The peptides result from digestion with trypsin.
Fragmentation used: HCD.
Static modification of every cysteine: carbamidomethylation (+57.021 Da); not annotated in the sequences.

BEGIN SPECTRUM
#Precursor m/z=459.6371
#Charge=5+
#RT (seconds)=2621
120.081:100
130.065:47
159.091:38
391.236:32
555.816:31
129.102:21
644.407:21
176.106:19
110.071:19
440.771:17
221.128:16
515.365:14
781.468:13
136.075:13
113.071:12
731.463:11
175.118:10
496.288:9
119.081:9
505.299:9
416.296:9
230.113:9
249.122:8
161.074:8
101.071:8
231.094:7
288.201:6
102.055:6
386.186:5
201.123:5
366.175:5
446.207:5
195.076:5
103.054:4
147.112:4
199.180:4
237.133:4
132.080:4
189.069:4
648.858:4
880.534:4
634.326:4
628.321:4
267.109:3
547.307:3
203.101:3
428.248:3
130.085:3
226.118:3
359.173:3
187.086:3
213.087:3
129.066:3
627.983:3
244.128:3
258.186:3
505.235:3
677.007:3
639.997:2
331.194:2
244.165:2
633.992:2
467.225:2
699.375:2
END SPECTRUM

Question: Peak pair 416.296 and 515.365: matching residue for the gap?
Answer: Gap: 99.069 | Match: valine (V) | Residue mass: 99.068

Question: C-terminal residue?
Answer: Arginine [R].

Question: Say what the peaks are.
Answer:
m/z 101.07: Imm-Q
m/z 102.06: Imm-E
m/z 110.07: Imm-H
m/z 120.08: Imm-F
m/z 136.08: Imm-Y
m/z 159.09: Imm-W
m/z 175.12: y(1)+
m/z 221.13: a(2)+
m/z 230.11: internal TQ
m/z 237.13: internal VH
m/z 244.13: internal DK
m/z 249.12: b(2)+
m/z 258.19: y(4)++
m/z 267.11: internal HE
m/z 288.20: y(2)+
m/z 359.17: b(3)-H2O+
m/z 366.18: internal EVH
m/z 391.24: y(6)++
m/z 416.30: y(3)+
m/z 440.77: y(7)++
m/z 467.23: internal TEVH
m/z 496.29: y(8)-H2O++
m/z 515.37: y(4)+
m/z 547.31: y(13)+++
m/z 555.82: y(9)++
m/z 640.00: y(15)+++
m/z 644.41: y(5)+
m/z 648.86: y(10)++
m/z 699.38: y(11)++
m/z 781.47: y(6)+
m/z 880.53: y(7)+

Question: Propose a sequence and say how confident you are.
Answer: FTQYDKNTWTEVHEVKLR [99%]

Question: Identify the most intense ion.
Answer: What appears at m/z 120.081 is Imm-F, namely the immonium ion of phenylalanine.

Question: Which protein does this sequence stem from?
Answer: L-amino-acid oxidase (IL4I1, Q96RQ9), residues 138 to 155.

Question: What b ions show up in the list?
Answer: b2.

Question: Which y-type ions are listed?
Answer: y1, y2, y3, y4, y5, y6, y7, y9, y10, y11, y13 and y15.